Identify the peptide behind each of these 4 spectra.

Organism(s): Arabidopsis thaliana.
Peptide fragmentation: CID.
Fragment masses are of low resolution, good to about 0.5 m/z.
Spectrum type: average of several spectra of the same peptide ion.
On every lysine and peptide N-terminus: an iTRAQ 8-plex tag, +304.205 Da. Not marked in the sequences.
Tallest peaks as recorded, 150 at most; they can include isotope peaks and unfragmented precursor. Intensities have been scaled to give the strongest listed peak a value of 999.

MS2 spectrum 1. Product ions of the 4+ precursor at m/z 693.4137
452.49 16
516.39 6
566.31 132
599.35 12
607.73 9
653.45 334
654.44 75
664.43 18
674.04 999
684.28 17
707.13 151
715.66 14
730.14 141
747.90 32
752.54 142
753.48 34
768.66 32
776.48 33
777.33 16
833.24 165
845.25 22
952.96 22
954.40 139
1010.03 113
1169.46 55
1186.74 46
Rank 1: ELLSGEKEGLLQLVSDK - 0.90
Calculated mass: 2769.6256 Da | Protein: L-ascorbate peroxidase 1, cytosolic (APX1, Q05431)
Interpreted peaks: 566.31: y2; 653.45: y3; 752.54: y4; 1169.46: y16^2; 747.90: b8^2; 833.24: b10^2; 1010.03: b13^2; 654.44: y3 isotope; 753.48: y4 isotope

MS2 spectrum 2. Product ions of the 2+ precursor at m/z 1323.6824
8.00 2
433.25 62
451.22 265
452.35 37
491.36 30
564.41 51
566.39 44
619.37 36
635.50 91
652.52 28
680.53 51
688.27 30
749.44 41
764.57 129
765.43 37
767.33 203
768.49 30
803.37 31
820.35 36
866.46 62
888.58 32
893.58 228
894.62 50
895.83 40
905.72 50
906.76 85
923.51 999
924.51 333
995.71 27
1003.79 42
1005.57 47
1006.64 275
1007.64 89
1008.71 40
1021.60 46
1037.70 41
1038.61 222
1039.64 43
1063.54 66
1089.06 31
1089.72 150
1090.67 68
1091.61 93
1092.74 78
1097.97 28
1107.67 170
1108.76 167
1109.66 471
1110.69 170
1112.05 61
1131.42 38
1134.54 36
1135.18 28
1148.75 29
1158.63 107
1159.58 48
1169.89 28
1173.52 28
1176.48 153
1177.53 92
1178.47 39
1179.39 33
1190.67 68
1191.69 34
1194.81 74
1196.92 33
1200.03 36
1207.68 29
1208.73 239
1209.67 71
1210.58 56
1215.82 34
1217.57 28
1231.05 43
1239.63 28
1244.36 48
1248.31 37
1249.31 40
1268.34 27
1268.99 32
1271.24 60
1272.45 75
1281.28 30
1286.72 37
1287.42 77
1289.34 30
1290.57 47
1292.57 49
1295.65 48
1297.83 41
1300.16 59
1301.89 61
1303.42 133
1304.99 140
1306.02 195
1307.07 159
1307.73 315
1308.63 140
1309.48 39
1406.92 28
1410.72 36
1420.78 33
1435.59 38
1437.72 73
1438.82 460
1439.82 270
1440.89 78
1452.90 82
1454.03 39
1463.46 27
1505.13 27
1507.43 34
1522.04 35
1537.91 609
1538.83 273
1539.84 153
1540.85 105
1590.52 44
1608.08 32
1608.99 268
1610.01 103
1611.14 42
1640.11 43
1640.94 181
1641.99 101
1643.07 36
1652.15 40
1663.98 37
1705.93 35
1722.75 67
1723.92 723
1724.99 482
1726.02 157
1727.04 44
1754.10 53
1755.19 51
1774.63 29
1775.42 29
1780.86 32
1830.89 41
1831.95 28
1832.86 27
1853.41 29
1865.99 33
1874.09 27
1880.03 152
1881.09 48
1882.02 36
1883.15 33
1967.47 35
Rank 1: QMAEEITSMLVADGVSNDK - 0.99
Calculated mass: 2645.3502 Da
Interpreted peaks: 451.22: y1; 566.39: y2; 680.53: y3; 767.33: y4; 923.51: y6; 1038.61: y7; 1109.66: y8; 1208.73: y9; 1452.90: y11; 1640.94: y13; 1754.10: y14; 564.41: b2; 635.50: b3; 764.57: b4; 893.58: b5; 1006.64: b6; 1107.67: b7; 1194.81: b8; 1438.82: b10; 1537.91: b11; 1608.99: b12; 1723.92: b13; 1780.86: b14; 1880.03: b15; 749.44: y4-18; 1021.60: y7-17; 1091.61: y8-18; 1190.67: y9-18; 1865.99: y15-17; 1089.72: b7-18; 1307.73: b9-18; 1420.78: b10-18; 1705.93: b13-18; 452.35: y1 isotope; 765.43: b4 isotope; 768.49: y4 isotope; 894.62: b5 isotope; 924.51: y6 isotope; 1007.64: b6 isotope; 1039.64: y7 isotope; 1092.74: y8-18 isotope; 1110.69: y8 isotope; 1209.67: y9 isotope; 1308.63: b9-18 isotope; 1439.82: b10 isotope; 1454.03: y11 isotope; 1538.83: b11 isotope; 1610.01: b12 isotope; 1641.99: y13 isotope; 1724.99: b13 isotope; 1755.19: y14 isotope; 1881.09: b15 isotope

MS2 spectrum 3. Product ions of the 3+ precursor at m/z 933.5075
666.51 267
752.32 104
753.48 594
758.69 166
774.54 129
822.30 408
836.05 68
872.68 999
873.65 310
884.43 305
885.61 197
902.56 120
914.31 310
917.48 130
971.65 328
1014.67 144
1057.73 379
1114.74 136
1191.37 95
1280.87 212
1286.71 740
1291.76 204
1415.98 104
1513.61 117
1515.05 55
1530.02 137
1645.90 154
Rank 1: IGQVAVGGAGGNPFLGQSMSSQK - 0.90
Calculated mass: 2797.5006 Da | Protein: ATP-dependent zinc metalloprotease FTSH 5, chloroplastic (FTSH5, Q9FH02)
Interpreted peaks: 666.51: y3; 753.48: y4; 884.43: y5; 971.65: y6; 1191.37: y22^2; 872.68: b6; 1057.73: b9; 1114.74: b10; 1530.02: b14; 822.30: b15^2; 914.31: b17^2; 1014.67: b19-18^2; 873.65: b6 isotope; 885.61: y5 isotope

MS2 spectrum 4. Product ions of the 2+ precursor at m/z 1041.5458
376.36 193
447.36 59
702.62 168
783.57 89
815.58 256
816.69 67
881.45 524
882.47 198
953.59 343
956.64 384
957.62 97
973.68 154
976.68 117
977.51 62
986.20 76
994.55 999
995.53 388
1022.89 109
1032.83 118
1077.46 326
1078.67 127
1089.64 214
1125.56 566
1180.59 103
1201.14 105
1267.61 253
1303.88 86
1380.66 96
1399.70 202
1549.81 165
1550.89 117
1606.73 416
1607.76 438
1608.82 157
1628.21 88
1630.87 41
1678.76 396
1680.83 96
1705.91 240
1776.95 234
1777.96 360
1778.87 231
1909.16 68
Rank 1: VAINLSADLPMSFEDR - 0.99
Calculated mass: 2081.0770 Da | Protein: Magnesium-chelatase subunit ChlD, chloroplastic (CHLD, Q9SJE1)
Interpreted peaks: 881.45: y7; 994.55: y8; 1180.59: y10; 1267.61: y11; 1380.66: y12; 1678.76: y15; 702.62: b4; 815.58: b5; 973.68: b7; 956.64: b7-17; 376.36: a1; 447.36: a2; 1032.83: prec-18^2; 816.69: b5 isotope; 882.47: y7 isotope; 957.62: b7-17 isotope; 995.53: y8 isotope